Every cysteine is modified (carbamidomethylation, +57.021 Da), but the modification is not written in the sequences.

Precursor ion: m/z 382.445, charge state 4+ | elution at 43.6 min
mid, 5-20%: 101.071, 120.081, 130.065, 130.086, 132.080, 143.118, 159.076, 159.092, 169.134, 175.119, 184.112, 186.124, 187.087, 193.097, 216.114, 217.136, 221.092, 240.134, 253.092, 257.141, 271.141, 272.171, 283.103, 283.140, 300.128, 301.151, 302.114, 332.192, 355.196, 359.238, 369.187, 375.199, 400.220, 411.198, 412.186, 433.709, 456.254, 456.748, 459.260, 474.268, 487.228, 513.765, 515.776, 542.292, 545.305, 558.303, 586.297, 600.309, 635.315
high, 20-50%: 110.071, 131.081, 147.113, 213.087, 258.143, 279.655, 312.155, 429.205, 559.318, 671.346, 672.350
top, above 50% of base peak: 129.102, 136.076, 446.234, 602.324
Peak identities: 147.113 y1; 456.254 y7(2+); 513.765 y8(2+); 635.315 y10(2+); 159.076 b2; 258.143 b3; 129.102 y1-H2O; 130.086 y1-NH3; 240.134 b3-H2O; 131.081 a2; 101.071 Q immonium; 110.071 H immonium; 159.092 W immonium
Candidates:
  SAVGWDHQEKLEK: fairly high
Modified residues: none
Molecular formula: C67H103N19O22
Intensity explained: 27%
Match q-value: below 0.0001
Protein: SH3 domain-containing protein (DPMN_053026, A0A9D4CMY5)
Measured neutral mass: 1525.751 Da

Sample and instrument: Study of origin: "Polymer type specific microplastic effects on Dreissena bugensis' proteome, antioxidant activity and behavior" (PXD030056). Species of origin: Dreissena rostriformis bugensis. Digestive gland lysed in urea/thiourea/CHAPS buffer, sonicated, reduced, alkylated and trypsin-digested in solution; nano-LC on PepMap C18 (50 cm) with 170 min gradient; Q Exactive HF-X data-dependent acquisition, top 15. Proteins were proteolysed with trypsin. Instrument: Q Exactive HF-X.